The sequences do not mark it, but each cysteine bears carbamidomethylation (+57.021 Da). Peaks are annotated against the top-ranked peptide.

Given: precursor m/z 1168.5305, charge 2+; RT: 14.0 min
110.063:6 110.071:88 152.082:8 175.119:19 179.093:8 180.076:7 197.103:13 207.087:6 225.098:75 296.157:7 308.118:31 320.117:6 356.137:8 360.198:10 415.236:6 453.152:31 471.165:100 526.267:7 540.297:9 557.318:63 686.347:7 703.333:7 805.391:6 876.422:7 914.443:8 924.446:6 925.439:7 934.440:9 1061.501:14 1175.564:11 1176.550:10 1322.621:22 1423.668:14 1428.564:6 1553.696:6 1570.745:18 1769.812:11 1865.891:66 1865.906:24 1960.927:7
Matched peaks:
| m/z | ion |
|---|---|
| 175.119 | y1 +R |
| 557.318 | y4 +PWV |
| 914.443 | y7 +NNE |
| 1061.501 | y8 +F |
| 1175.564 | y9 +N |
| 1322.621 | y10 +F |
| 1423.668 | y11 +T |
| 1570.745 | y12 +F |
| 1865.891 | y15 +PPT |
| 225.098 | b2 +HS |
| 356.137 | b3 +M |
| 471.165 | b4 +D |
| 540.297 | y4-NH3 |
| 703.333 | y11-H2O++ |
| 1553.696 | y12-NH3 |
| 924.446 | y15-H2O++ |
| 207.087 | b2-H2O |
| 453.152 | b4-H2O |
| 197.103 | a2 |
| 296.157 | int(PPT) |
| 110.071 | H immonium |
Possible identities:
#1 HSMDPPTFTFNFNNEPWVR, confident
Chemical formula: C107H146N28O30S; Monoisotopic mass: 2335.0480 Da; Matched intensity: 76%; Backbone bonds with an ion: 11 of 18; Precursor neutral mass: 2335.046 Da

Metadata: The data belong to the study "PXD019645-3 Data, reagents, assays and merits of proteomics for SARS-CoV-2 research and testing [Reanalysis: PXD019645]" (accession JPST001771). Recorded for this sample: material: cells. Digestion protease: trypsin. MS/MS acquired on Orbitrap Fusion Lumos.